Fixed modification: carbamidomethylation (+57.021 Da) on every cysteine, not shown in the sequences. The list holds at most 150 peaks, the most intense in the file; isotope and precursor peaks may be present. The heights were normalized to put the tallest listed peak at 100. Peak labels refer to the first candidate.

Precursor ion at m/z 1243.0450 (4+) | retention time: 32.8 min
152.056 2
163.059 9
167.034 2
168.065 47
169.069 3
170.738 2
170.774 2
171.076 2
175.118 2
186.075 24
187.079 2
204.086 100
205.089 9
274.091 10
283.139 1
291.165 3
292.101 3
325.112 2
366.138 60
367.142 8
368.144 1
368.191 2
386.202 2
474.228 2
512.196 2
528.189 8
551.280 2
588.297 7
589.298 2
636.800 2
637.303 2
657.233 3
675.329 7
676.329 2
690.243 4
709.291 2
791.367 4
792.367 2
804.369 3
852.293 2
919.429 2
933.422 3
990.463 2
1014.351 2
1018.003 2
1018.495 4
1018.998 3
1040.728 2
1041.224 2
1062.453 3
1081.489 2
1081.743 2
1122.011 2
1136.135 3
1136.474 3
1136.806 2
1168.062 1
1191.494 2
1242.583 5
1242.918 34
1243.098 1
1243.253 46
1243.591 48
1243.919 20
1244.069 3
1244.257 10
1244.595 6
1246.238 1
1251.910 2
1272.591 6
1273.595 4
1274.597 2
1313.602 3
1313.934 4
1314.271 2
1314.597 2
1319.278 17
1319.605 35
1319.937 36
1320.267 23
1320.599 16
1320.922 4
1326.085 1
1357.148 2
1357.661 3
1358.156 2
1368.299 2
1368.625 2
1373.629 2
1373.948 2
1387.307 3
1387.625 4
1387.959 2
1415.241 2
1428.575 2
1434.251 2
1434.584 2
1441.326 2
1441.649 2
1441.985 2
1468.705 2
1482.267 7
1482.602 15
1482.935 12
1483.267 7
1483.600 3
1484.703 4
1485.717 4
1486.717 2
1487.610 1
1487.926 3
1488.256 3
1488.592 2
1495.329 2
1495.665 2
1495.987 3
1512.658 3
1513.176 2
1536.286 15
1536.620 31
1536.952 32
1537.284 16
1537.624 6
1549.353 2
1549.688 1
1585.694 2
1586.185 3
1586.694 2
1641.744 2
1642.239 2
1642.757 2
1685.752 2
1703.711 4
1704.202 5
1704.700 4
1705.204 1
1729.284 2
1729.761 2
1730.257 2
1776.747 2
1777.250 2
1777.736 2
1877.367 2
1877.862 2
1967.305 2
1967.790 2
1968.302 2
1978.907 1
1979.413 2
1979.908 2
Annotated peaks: 291.165 (y3), 588.297 (y6), 675.329 (y7), 804.369 (y8), 1062.453 (y10), 1191.494 (y11), 386.202 (b4), 368.191 (b4-H2O), 168.065 (oxonium HexNAc-2H2O), 186.075 (oxonium HexNAc-H2O), 204.086 (oxonium HexNAc), 366.138 (oxonium HexHexNAc), 528.189 (oxonium Hex2HexNAc), 1319.278 (Y1^3), 169.069 (oxonium HexNAc-2H2O isotope), 187.079 (oxonium HexNAc-H2O isotope), 205.089 (oxonium HexNAc isotope), 367.142 (oxonium HexHexNAc isotope), 368.144 (oxonium HexHexNAc 2nd isotope), 589.298 (y6 isotope), 676.329 (y7 isotope), 1319.605 (Y1^3 isotope), 1319.937 (Y1^3 2nd isotope), 1320.267 (Y1^3 3rd isotope)
Putative IDs:
1. LGNTISSLFGGGTTPDAKENGTDTVQEEEESPAEGSK carrying about 1216 Da of N-glycan of unsettled composition - 90%
Measured neutral mass: 4968.151 Da

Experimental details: Digestion: trypsin. The fragmentation method was HCD.